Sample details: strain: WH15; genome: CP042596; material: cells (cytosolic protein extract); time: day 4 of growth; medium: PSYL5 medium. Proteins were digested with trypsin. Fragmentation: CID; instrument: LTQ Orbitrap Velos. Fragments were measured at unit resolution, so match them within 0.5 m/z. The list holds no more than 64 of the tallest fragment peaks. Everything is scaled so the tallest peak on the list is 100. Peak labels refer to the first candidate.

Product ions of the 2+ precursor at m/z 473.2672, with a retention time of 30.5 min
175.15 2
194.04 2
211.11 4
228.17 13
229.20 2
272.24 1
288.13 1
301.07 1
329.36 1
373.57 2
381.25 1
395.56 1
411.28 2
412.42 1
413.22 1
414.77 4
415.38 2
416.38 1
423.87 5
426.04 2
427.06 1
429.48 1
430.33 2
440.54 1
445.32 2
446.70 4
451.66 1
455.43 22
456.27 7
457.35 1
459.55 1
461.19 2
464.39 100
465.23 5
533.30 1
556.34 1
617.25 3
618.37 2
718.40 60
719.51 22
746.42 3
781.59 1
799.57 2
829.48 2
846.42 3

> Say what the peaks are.
p-H2O^2 464.39
y6 718.40
y6 13C 719.51
b2 228.17
y7^2 423.87
b2-NH3 211.11
y7-H2O^2 414.77
y5 617.25
y7 846.42
y7-NH3 829.48

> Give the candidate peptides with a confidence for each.
VQTEDIIK [very likely, 95%]